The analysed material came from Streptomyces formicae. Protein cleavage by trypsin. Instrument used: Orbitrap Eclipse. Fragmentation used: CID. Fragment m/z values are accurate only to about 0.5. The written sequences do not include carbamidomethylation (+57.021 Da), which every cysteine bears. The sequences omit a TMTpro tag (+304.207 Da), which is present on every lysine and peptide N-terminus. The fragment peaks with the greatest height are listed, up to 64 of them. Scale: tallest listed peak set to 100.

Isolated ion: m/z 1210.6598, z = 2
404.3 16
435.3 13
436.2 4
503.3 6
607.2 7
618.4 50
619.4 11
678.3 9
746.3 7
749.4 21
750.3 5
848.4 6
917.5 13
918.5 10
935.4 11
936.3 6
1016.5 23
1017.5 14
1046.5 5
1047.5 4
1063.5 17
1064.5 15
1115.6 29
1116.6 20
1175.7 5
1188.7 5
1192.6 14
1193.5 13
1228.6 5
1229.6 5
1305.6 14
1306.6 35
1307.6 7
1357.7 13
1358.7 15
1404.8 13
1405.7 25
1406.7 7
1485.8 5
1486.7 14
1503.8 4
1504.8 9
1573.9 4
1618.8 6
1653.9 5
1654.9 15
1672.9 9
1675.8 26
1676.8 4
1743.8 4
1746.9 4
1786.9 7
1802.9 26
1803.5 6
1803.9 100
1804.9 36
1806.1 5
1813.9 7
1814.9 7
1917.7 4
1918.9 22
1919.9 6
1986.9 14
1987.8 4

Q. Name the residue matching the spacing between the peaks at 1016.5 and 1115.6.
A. The gap comes to 99.1. The residue that fits is valine (V), residue mass 99.1.

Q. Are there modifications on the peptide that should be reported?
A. No, there is none to report.

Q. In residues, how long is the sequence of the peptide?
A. Residues: 21.

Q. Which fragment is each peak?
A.
| m/z | ion |
|---|---|
| 435.3 | y3 +IFR |
| 607.2 | y5 +GD |
| 678.3 | y6 +A |
| 749.4 | y7 +A |
| 848.4 | y8 +V |
| 935.4 | y9 +S |
| 1063.5 | y10 +Q |
| 1192.6 | y11 +E |
| 1305.6 | y12 +L |
| 1404.8 | y13 +V |
| 1503.8 | y14 +V |
| 1802.9 | y18 |
| 404.3 | b1 +V |
| 503.3 | b2 +V |
| 618.4 | b3 +D |
| 746.3 | b5 +GA |
| 917.5 | b7 +GN |
| 1016.5 | b8 +V |
| 1115.6 | b9 +V |
| 1228.6 | b10 +L |
| 1357.7 | b11 +E |
| 1813.9 | b16 |
| 1046.5 | y10-NH3 |
| 1175.7 | y11-NH3 |
| 1486.7 | y14-NH3 |
| 1653.9 | b14-H2O |
| 1654.9 | b14-NH3 |
| 436.2 | y3 iso1 |
| 619.4 | b3 iso1 |
| 750.3 | y7 iso1 |
| 918.5 | b7 iso1 |
| 936.3 | y9 iso1 |
| 1017.5 | b8 iso1 |
| 1116.6 | b9 iso1 |
| 1193.5 | y11 iso1 |
| 1229.6 | b10 iso1 |
| 1814.9 | b16 iso1 |

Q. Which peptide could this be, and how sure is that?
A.
1. VVDGAGNVVLEQSVAAGDIFR (prob. 99%)

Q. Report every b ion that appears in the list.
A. b1, b2, b3, b5, b7, b8, b9, b10, b11 and b16.

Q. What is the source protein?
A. Isocitrate dehydrogenase [NADP] (KY5_1371c, A0A291Q3V9), residues 435 to 455.